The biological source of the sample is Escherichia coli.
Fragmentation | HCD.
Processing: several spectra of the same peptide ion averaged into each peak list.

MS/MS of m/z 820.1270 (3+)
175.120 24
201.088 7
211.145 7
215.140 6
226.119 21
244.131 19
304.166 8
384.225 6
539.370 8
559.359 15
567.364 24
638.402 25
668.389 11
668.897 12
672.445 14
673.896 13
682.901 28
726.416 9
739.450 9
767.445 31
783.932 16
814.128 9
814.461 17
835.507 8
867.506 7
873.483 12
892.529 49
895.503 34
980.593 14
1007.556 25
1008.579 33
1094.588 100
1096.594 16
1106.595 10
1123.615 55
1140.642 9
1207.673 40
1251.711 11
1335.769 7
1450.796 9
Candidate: RLSPIAEQLDKISDGYISALLR
Match confidence: 0.99
Other candidates: none
Elemental formula: C109H184N30O34 | Explained intensity: 91% | Backbone bonds with an ion: 14 of 21 | From protein: Cytosol aminopeptidase (pepA, P68767) | Protein positions: 27-48 | Species: Escherichia coli
Annotation:
y1 175.120
AE internal 201.088
PI internal 211.145
DK internal 244.131
b7^2 384.225
a5 539.370
y5 559.359
b5 567.364
b6 638.402
y12^2 668.389
y12^2 iso1 668.897
y6 672.445
b12-H2O^2 673.896
b12^2 682.901
b13^2 726.416
a7 739.450
b7 767.445
b14^2 783.932
prec-H2O^3 814.128
prec-NH3^3 814.461
y7 835.507
a8 867.506
y8 892.529
b8 895.503
a9 980.593
y9 1007.556
b9 1008.579
y10 1094.588
b10-NH3 1106.595
b10 1123.615
y11 1207.673
b11 1251.711
y12 1335.769
y13 1450.796